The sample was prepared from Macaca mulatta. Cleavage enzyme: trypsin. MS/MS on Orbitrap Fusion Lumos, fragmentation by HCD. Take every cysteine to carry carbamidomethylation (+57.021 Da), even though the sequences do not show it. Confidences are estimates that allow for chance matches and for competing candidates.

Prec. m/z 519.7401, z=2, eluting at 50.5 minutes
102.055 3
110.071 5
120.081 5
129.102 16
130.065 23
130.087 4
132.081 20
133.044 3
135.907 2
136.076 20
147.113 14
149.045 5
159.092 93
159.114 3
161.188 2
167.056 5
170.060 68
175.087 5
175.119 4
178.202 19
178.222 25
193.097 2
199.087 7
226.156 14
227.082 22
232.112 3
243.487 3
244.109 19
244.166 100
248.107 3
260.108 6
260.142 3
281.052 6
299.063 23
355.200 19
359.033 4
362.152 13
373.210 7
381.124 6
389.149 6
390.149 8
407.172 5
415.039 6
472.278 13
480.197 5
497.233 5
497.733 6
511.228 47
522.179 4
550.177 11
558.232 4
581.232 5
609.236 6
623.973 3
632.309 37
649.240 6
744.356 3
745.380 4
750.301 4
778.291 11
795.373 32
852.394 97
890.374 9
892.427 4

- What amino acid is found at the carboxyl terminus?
  Lysine (K)

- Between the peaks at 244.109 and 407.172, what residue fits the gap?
  The spacing of 163.063 matches tyrosine (Y), whose residue mass is 163.063.

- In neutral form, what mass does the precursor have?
  1037.466 Da, i.e. (m/z − 1.00728) × 2.

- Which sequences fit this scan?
  WGYCVEPK (very strong)

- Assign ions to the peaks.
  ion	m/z
y2	244.166
y7	852.394
Imm-W	159.092
precursor-NH3++	511.228
y5	632.309
y6	795.373
Imm-Y	136.076
y3-H2O	355.200
b2	244.109
y1-H2O	129.102
y2-H2O	226.156
y1	147.113
y4	472.278
y3	373.210
int(CV)	260.108
int(GYC)	381.124
int(CVE)	389.149
b3	407.172
y1-NH3	130.087
Imm-C(cam)	133.044
int(CV-CO)	232.112
Imm-E	102.055

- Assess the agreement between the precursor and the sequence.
  The theoretical m/z is 519.7393, which gives an error of +1.5 ppm.